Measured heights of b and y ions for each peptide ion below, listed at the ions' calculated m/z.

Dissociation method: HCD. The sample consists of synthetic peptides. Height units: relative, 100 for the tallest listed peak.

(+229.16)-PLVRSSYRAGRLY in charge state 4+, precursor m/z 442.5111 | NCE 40
> mz[182.08]=22 y1+
> mz[295.17]=7 y2+
> mz[327.22]=10 b1+
> mz[348.24]=14 b4++
> mz[368.22]=5 y6++
> mz[391.76]=7 b5++
> mz[396.91]=12 b8+++
> mz[435.27]=33 b6++
> mz[439.59]=11 b10+++
> mz[440.31]=100 b2+
> mz[449.75]=5 y7++
> mz[480.94]=4 y12+++
> mz[493.26]=11 y8++
> mz[508.29]=28 y4+
> mz[516.81]=10 b7++
> mz[536.78]=34 y9++
> mz[539.38]=16 b3+
> mz[579.32]=44 y5+
> mz[614.83]=3 y10++
> mz[658.89]=9 b10++
> mz[720.91]=3 y12++

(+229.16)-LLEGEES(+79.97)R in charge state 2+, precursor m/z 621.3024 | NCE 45
> mz[175.12]=56 y1+
> mz[343.25]=100 b1+
> mz[456.34]=53 b2+
> mz[585.38]=51 b3+
> mz[642.40]=46 b4+
> mz[771.45]=27 b5+

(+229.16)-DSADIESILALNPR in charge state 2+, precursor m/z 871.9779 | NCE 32
> mz[175.12]=7 y1+
> mz[272.17]=32 y2+
> mz[345.20]=45 b1+
> mz[386.21]=12 y3+
> mz[432.23]=17 b2+
> mz[499.30]=8 y4+
> mz[503.27]=15 b3+
> mz[570.34]=13 y5+
> mz[618.29]=100 b4+
> mz[683.42]=14 y6+
> mz[731.38]=18 b5+
> mz[796.50]=6 y7+
> mz[860.42]=24 b6+
> mz[883.54]=24 y8+
> mz[947.45]=17 b7+
> mz[1012.58]=17 y9+
> mz[1060.54]=14 b8+
> mz[1125.66]=46 y10+
> mz[1173.62]=13 b9+
> mz[1240.69]=10 y11+
> mz[1244.66]=13 b10+
> mz[1311.73]=8 y12+
> mz[1357.74]=8 b11+
> mz[1398.76]=19 y13+
> mz[1471.78]=8 b12+

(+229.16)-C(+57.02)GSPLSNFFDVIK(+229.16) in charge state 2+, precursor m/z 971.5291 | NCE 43
> mz[376.28]=100 y1+
> mz[390.20]=48 b1+
> mz[447.22]=37 b2+
> mz[489.36]=44 y2+
> mz[534.25]=84 b3+
> mz[588.43]=48 y3+
> mz[631.31]=3 b4+
> mz[703.46]=14 y4+
> mz[744.39]=31 b5+
> mz[831.42]=16 b6+
> mz[850.52]=10 y5+
> mz[945.47]=29 b7+
> mz[997.59]=6 y6+
> mz[1092.53]=6 b8+
> mz[1111.63]=3 y7+
> mz[1198.67]=4 y8+
> mz[1239.60]=2 b9+
> mz[1354.63]=16 b10+
> mz[1408.80]=3 y10+
> mz[1453.70]=2 b11+

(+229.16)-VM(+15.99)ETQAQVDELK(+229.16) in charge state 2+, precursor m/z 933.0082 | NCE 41
> mz[329.24]=84 b1+
> mz[376.28]=100 y1+
> mz[476.27]=9 b2+
> mz[489.36]=57 y2+
> mz[605.32]=9 b3+
> mz[618.40]=76 y3+
> mz[706.36]=6 b4+
> mz[733.43]=41 y4+
> mz[832.50]=26 y5+
> mz[834.42]=8 b5+
> mz[905.46]=5 b6+
> mz[960.56]=12 y6+
> mz[1031.59]=17 y7+
> mz[1033.52]=4 b7+
> mz[1159.65]=11 y8+
> mz[1247.61]=1 b9+
> mz[1260.70]=7 y9+
> mz[1389.74]=3 y10+

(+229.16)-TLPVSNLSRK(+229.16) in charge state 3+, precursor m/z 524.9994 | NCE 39
> mz[310.21]=5 y3++
> mz[331.22]=40 b1+
> mz[366.75]=5 y4++
> mz[376.28]=43 y1+
> mz[423.77]=4 y5++
> mz[444.30]=94 b2+
> mz[467.29]=6 y6++
> mz[516.82]=4 y7++
> mz[541.35]=4 b3+
> mz[565.35]=100 y8++
> mz[599.36]=12 b9++
> mz[619.41]=2 y3+
> mz[621.89]=38 y9++
> mz[640.42]=28 b4+
> mz[727.46]=12 b5+
> mz[732.49]=2 y4+
> mz[841.50]=21 b6+
> mz[933.57]=5 y6+
> mz[954.58]=1 b7+
> mz[1041.61]=2 b8+
> mz[1129.69]=10 y8+

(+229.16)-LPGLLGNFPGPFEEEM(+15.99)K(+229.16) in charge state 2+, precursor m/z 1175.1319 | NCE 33
> mz[343.25]=100 b1+
> mz[376.28]=14 y1+
> mz[440.31]=4 b2+
> mz[497.33]=8 b3+
> mz[523.31]=8 y2+
> mz[610.41]=24 b4+
> mz[652.35]=6 y3+
> mz[654.82]=8 y9++
> mz[723.50]=26 b5+
> mz[728.35]=3 y10++
> mz[780.52]=8 b6+
> mz[781.40]=5 y4+
> mz[894.56]=26 b7+
> mz[910.44]=3 y5+
> mz[1004.01]=42 y16++
> mz[1041.63]=39 b8+
> mz[1138.68]=2 b9+
> mz[1154.56]=7 y7+
> mz[1195.70]=5 b10+
> mz[1211.58]=5 y8+
> mz[1308.63]=44 y9+
> mz[1455.70]=6 y10+
> mz[1568.87]=2 b13+
> mz[1569.75]=2 y11+
> mz[1626.77]=5 y12+
> mz[1826.95]=2 b15+